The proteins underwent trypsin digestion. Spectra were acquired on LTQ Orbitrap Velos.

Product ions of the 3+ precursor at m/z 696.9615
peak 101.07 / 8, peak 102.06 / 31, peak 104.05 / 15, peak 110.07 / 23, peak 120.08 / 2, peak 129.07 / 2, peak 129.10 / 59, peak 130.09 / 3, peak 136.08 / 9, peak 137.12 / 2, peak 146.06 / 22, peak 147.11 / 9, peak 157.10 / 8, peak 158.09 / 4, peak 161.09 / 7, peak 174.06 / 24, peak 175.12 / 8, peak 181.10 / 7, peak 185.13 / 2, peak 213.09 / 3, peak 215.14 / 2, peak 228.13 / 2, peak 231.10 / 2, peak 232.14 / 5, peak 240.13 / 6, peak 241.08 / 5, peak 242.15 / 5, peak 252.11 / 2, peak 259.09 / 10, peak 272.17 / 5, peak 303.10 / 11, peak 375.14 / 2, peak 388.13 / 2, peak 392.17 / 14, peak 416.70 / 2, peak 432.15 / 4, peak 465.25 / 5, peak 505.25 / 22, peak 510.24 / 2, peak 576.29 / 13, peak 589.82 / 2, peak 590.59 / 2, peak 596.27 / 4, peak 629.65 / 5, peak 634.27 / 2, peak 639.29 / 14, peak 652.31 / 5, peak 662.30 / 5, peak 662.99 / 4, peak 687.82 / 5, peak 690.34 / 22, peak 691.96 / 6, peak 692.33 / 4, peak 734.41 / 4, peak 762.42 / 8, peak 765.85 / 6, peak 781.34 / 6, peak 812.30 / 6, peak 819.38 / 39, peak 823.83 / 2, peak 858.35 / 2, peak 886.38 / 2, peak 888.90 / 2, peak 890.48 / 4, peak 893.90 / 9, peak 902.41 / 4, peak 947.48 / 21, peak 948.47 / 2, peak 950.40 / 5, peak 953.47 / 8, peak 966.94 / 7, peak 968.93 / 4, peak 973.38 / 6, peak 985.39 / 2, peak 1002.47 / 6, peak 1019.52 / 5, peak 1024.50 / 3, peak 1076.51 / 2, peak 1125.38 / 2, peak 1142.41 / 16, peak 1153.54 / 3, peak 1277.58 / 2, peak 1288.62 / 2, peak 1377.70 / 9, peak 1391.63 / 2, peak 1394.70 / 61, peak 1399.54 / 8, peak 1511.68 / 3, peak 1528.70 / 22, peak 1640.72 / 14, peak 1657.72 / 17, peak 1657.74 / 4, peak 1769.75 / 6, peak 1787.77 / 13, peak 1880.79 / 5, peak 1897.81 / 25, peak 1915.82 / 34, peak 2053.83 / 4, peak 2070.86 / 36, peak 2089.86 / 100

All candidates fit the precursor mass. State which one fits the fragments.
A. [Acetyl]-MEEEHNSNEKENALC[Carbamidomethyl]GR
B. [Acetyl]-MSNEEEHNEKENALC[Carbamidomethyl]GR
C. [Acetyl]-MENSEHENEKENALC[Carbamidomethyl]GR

Choice A, [Acetyl]-MEEEHNSNEKENALC[Carbamidomethyl]GR.

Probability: 99%
Peak annotations:
| m/z | ion |
|---|---|
| 102.06 | imm. E |
| 104.05 | imm. M |
| 110.07 | imm. H |
| 146.06 | a1 |
| 158.09 | y1-NH3 |
| 174.06 | b1 |
| 175.12 | y1 |
| 185.13 | int. AL |
| 231.10 | int. EE-CO |
| 232.14 | y2 |
| 241.08 | int. EE-H2O |
| 252.11 | int. HN |
| 259.09 | int. EE |
| 303.10 | b2 |
| 375.14 | y3-NH3 |
| 388.13 | int. EEE |
| 392.17 | y3 |
| 432.15 | b3 |
| 505.25 | y4 |
| 576.29 | y5 |
| 596.27 | y15+++ |
| 690.34 | y6 |
| 812.30 | b6 |
| 819.38 | y7 |
| 893.90 | y15++ |
| 947.48 | y8 |
| 1076.51 | y9 |
| 1125.38 | b9-NH3 |
| 1142.41 | b9 |
| 1277.58 | y11 |
| 1391.63 | y12 |
| 1399.54 | b11 |
| 1511.68 | y13-NH3 |
| 1528.70 | y13 |
| 1640.72 | y14-NH3 |
| 1657.74 | y14 |
| 1769.75 | y15-NH3 |
| 1897.81 | y16-H2O |
| 1915.82 | y16 |